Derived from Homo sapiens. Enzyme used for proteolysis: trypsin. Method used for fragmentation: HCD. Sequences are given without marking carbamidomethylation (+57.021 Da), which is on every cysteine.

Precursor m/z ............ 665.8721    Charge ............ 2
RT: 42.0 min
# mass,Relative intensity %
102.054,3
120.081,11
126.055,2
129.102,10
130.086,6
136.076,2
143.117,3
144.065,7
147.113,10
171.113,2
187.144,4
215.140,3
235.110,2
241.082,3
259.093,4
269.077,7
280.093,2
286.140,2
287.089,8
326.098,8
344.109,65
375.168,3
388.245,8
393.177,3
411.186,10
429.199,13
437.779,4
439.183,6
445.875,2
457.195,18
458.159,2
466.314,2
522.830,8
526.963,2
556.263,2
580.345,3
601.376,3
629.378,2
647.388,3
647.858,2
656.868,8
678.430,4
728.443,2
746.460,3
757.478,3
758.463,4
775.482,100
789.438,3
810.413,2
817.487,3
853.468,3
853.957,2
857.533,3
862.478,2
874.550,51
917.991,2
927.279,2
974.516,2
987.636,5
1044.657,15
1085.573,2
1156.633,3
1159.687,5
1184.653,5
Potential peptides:
  [Acetyl]-EDGIVPLRYVK - very high, 99%
Chemical formula: C61H99N15O18
Monoisotopic mass: 1329.7293 Da
Mass error: +0.3 ppm
Bonds covered: 8 of 10
Protein: Thioredoxin-like protein 1 (TXNL1, O43396)
Protein positions: 227-237
Measured neutral mass: 1329.730 Da
Residues whose order the peaks leave open: L7-Y9
Annotation:
102.054 → Imm-E
129.102 → y1-H2O
130.086 → y1-NH3
136.076 → Imm-Y
143.117 → int. GI-CO
144.065 → a1
147.113 → y1
171.113 → int. GI
259.093 → a2
269.077 → b2-H2O
286.140 → int. DGI
287.089 → b2
326.098 → b3-H2O
344.109 → b3
388.245 → y6 2+
429.199 → a4
437.779 → y7 2+
439.183 → b4-H2O
457.195 → b4
466.314 → int. VPLR
522.830 → y9 2+
556.263 → b5
580.345 → y10 2+
629.378 → int. PLRYV
656.868 → precursor-H2O 2+
678.430 → y5
758.463 → y6-NH3
775.482 → y6
874.550 → y7
987.636 → y8
1044.657 → y9
1085.573 → b9
1159.687 → y10